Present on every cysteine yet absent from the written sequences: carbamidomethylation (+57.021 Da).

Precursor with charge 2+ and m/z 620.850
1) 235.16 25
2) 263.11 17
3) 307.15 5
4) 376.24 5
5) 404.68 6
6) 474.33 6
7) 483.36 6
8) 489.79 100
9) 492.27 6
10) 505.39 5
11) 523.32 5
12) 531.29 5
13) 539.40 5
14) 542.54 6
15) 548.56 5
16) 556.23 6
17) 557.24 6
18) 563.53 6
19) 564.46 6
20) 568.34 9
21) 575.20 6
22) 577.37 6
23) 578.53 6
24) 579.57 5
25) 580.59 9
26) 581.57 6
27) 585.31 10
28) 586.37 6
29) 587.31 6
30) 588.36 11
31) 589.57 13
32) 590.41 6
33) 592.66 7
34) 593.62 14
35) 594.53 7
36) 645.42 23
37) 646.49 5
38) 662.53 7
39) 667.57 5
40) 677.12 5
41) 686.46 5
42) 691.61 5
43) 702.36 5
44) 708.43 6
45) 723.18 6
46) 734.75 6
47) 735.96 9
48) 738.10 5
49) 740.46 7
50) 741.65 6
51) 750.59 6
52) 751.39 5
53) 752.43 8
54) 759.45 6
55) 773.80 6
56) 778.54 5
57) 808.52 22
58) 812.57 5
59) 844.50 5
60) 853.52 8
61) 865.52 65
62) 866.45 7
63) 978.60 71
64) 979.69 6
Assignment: YVLGYK[Formyl]QTLK - 0.45; alternatively YVLGYKQT[Formyl]LK - 0.35; alternatively YVLGYKQTLK[Formyl] - 0.05
Too few site-determining ions to place the modification firmly.
Precursor neutral mass: 1239.685 Da
Peak identities, assuming the first: 235.16 is a2+, 263.11 is b2+, 376.24 is b3+, 489.79 is y8++, 568.34 is a5+, 645.42 is y5+, 646.49 is y5+ isotope, 752.43 is b6+, 808.52 is y6+, 865.52 is y7+, 866.45 is y7+ isotope, 978.60 is y8+, 979.69 is y8+ isotope

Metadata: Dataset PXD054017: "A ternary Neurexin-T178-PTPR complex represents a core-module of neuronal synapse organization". The study covers Mus musculus and Rattus norvegicus. Conditions of this sample: material: brain membrane fraction; treatment: affinity purification with anti-GBRG2; method: Orbitrap Elite, CID top10. Peptides were produced with trypsin as the protease. For these spectra the fragmentation method was CID. Fragment tolerance: 0.5 m/z.